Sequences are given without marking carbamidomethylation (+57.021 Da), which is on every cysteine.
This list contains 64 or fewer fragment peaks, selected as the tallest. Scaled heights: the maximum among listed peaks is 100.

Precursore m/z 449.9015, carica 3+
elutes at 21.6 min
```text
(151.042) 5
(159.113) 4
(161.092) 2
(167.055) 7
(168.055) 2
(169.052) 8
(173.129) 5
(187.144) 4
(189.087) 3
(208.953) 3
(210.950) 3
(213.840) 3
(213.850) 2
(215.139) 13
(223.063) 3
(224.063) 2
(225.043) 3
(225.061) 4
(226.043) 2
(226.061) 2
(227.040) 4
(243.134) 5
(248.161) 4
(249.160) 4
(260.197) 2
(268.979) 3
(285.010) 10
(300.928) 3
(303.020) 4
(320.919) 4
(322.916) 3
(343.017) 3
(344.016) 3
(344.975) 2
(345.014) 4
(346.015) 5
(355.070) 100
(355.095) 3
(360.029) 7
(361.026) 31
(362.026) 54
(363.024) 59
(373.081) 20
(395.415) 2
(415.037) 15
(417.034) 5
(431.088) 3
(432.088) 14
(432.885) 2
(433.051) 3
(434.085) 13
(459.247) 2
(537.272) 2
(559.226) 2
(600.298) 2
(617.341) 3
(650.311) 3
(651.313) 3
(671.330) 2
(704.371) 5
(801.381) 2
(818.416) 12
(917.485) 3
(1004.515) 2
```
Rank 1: IETSVNSGHYLK
Match confidence: 90%
PTMs: none
Formula: C59H94N16O20
Calculated mass: 1346.6830 Da
Precursor mass error: -0.3 ppm
Intensity explained: 9%
Backbone bonds with an ion: 7 of 11
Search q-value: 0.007
Measured neutral mass: 1346.683 Da
Order taken from the database: I1-E2, G8-Y10, L11-K12
Ions assigned: 260.197 y2 +LK; 617.341 y5 +GHY; 704.371 y6 +S; 818.416 y7 +N; 917.485 y8 +V; 459.247 y8++; 1004.515 y9 +S; 243.134 b2 +IE; 215.139 a2

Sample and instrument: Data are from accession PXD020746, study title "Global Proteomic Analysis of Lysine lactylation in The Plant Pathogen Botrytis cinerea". The sample: organism: Botrytis cinerea; strain: B05.10; material: mycelium; genotype: wild type; medium: YEPD; extract: anti-lactyllysine enriched tryptic peptides. The proteins had been digested by trypsin. For these measurements the instrument was Q Exactive HF and fragmentation was done by HCD.